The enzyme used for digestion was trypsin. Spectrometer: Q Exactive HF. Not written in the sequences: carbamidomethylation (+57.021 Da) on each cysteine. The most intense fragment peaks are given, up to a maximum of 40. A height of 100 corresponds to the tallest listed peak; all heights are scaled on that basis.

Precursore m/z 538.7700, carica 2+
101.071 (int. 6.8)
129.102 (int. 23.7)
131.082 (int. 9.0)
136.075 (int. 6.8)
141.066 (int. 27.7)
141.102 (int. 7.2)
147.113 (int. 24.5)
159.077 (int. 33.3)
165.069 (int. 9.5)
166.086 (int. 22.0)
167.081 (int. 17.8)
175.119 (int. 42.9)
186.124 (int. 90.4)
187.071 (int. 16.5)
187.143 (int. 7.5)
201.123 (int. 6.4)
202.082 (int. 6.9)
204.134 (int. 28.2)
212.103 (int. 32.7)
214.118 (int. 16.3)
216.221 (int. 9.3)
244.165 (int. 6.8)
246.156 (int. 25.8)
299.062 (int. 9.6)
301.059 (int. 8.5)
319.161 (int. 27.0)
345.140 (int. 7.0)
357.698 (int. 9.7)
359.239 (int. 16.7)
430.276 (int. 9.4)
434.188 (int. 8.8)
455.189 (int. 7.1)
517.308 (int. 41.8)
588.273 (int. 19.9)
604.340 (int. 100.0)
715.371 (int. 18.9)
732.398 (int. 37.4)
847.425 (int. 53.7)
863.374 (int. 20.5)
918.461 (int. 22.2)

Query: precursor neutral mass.
1075.525 Da. Working: subtract the proton mass 1.00728 from the m/z, then multiply by 2.

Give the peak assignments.
175.12 → y1+ +R
246.16 → y2+ +A
359.24 → y3+ +I
430.28 → y4+ +A
517.31 → y5+ +S
604.34 → y6+ +S
732.40 → y7+ +Q
847.43 → y8+ +D
918.46 → y9+ +A
159.08 → b2+ +GT
345.14 → b4+ +AD
715.37 → y7-NH3+
357.70 → y7-H2O++
141.07 → b2-H2O+
212.10 → b3-H2O+
455.19 → b5-H2O+
131.08 → a2+
187.07 → internal-AD
101.07 → imm. Q

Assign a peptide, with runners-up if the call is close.
* GTADQSSAIAR, probability 99%

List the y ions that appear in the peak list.
y1, y2, y3, y4, y5, y6, y7, y8 and y9.

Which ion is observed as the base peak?
m/z 604.340 represents y6+, namely the last 6 residues (SSAIAR), charge 1+.

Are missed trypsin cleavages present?
The peptide contains none.

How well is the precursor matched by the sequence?
Calculated m/z 538.7702 implies an error of -0.3 ppm.